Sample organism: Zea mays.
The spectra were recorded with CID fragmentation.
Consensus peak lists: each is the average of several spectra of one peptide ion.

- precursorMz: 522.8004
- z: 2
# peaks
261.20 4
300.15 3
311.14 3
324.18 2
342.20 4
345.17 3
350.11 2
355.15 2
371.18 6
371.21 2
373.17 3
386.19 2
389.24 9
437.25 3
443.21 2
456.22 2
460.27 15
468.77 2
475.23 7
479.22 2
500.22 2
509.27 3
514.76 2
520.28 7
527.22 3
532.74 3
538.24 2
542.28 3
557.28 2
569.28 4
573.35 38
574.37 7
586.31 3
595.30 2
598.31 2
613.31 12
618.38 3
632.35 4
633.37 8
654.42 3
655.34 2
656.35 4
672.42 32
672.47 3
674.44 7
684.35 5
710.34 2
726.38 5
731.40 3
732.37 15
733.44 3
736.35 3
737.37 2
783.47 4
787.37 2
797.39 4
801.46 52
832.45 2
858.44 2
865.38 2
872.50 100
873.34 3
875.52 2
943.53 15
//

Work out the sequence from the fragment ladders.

The precursor m/z of 522.8004 at charge 2+ translates to a neutral mass of 1043.586 Da.

y-ion ladder, read starting at the C-terminus, from H2O plus a proton (19.018):
y ion 389.24: +370.22 = a stretch that the mass alone does not identify
y ion 460.27: +71.03 = A
y ion 573.35: +113.08 = L/I
y ion 672.42: +99.07 = V
y ion 801.46: +129.04 = E
y ion 872.50: +71.04 = A
y ion 943.53: +71.03 = A
The gap from the last y ion to the whole peptide (MH+) is 101.06, which corresponds to T

Reading from the N-terminal end, the b series starts at a proton (1.007):
b ion 373.17: +372.16 = perhaps W + W
b ion 656.35: +283.18 = a stretch that the mass alone does not identify
Beyond the last b ion, up to the whole peptide (MH+, less water): 370.23 = a stretch that the mass alone does not identify

Result: TAAEVLA<gap 370.22>, incomplete where a mass is shown. Each L may be isoleucine.

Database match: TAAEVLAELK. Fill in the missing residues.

370.22 Da is ELK, whose residues add up to 370.222.
Calculated mass 1043.586 Da; observed 1043.586 Da.

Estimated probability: 0.99
Annotated peaks: y3 = 389.24; y4 = 460.27; y5 = 573.35; y6 = 672.42; y7 = 801.46; y8 = 872.50; y9 = 943.53; b4 = 373.17; b7 = 656.35; b4-H2O = 355.15; a4 = 345.17; EVL-H2O internal = 324.18; EVL internal = 342.20; AAEV internal = 371.18